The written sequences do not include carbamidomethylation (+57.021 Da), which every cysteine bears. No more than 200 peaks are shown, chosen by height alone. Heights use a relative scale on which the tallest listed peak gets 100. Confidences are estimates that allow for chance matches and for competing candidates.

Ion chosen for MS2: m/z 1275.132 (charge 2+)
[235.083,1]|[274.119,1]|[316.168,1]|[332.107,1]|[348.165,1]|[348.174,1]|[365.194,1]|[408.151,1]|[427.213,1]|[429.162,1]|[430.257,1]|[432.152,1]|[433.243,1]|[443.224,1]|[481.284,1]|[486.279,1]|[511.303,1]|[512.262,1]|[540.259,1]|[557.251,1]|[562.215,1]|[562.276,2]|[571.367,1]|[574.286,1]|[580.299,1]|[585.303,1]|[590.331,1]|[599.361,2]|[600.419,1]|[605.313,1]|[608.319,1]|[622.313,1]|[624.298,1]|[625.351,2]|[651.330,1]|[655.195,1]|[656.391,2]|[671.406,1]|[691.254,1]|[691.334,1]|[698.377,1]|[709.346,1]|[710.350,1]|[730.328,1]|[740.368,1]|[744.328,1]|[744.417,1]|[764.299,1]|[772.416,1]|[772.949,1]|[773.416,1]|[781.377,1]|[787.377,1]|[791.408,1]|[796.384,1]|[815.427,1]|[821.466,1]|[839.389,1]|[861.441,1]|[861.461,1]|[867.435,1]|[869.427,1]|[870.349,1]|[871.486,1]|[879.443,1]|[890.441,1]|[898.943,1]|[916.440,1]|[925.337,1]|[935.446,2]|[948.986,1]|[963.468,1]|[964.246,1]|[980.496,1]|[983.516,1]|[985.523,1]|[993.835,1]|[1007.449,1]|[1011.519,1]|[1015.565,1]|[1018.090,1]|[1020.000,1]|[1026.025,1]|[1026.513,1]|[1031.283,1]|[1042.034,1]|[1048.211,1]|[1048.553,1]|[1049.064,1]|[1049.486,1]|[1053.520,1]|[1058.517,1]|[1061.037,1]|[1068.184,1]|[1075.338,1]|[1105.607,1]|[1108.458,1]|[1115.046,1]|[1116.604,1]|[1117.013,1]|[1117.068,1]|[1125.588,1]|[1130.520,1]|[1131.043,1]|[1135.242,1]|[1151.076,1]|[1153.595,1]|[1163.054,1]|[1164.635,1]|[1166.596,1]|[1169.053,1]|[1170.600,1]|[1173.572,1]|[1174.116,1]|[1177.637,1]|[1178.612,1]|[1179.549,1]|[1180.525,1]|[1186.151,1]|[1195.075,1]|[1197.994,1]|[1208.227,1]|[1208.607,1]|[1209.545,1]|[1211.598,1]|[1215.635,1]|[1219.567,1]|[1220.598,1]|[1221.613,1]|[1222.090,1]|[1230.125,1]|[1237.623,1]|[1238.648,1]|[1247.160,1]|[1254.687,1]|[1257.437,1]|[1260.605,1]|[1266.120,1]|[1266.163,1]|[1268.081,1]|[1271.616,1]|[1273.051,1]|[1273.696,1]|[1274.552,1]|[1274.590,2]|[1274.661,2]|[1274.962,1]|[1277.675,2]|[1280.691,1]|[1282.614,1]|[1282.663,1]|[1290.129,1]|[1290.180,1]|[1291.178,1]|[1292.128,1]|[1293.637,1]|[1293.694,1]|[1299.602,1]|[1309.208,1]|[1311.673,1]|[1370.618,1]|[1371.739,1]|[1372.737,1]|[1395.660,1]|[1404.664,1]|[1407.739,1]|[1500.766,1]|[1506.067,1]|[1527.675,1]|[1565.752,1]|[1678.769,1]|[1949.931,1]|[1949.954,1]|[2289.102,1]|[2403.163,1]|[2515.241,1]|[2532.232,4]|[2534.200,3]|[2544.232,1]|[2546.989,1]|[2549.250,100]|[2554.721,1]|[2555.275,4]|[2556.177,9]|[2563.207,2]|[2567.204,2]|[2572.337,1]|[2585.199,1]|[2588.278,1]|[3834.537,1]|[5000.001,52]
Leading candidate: NHLFLFVNCLIENPEFESQAK
Estimated probability: 45%
Close rivals: NHLFIFVNCLIENPEFESQAK (confidence 45%)
Mass alone cannot separate the I and L versions.
Measured neutral mass: 2548.249 Da
Ions assigned, assuming the first:
y4: 433.243
y5: 562.276
y6: 709.346
y8: 935.446
y9: 1049.486
y14: 1678.769
b3: 365.194
b4: 512.262
b5: 625.351
b6: 772.416
b7: 871.486
b8: 985.523
b11: 1371.739
b12: 1500.766
b20: 2403.163
y6-H2O: 691.334
b2-NH3: 235.083
b3-NH3: 348.165
b5-NH3: 608.319
a6: 744.417
precursor-H2O^2: 1266.120
precursor: 2549.250
y6+i: 710.350
b6+i: 773.416
b11+i: 1372.737

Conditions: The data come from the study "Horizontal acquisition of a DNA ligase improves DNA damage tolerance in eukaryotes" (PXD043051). Biological source: Adineta vaga. Recorded for this sample: material: whole animal soluble protein extract. The peptides come from proteins digested with trypsin. The mass spectrometer used for acquisition was timsTOF Pro.